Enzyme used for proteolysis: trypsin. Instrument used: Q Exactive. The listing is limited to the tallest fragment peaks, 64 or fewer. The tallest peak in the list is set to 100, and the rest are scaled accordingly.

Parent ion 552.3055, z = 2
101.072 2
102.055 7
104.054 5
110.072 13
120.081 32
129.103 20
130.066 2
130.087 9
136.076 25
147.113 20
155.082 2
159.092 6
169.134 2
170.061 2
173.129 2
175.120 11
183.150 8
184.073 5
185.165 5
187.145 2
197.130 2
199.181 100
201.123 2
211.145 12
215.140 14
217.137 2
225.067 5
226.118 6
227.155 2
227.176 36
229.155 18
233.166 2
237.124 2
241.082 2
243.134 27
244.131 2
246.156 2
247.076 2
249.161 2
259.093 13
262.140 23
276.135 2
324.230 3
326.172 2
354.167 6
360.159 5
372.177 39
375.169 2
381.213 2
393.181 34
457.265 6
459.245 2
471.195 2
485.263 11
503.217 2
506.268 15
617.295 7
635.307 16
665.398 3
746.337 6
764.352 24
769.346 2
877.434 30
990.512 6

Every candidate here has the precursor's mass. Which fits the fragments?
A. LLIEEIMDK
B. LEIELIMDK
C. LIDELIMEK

A fits best. Matched b and y fragment ions: 9 for A, 7 for B and 4 for C.

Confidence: 0.99
Matched peaks: 147.11 y1, 262.14 y2, 393.18 y3, 506.27 y4, 635.31 y5, 764.35 y6, 877.43 y7, 990.51 y8, 227.18 b2, 129.10 y1-H2O, 130.09 y1-NH3, 244.13 y2-H2O, 375.17 y3-H2O, 617.30 y5-H2O, 746.34 y6-H2O, 199.18 a2, 215.14 int(IE-CO), 241.08 int(EE-H2O), 243.13 int(IE), 247.08 int(MD), 259.09 int(EE), 354.17 int(IEE-H2O), 360.16 int(IMD), 372.18 int(IEE), 485.26 int(LIEE), 503.22 int(EEIM), 102.06 imm E, 104.05 imm M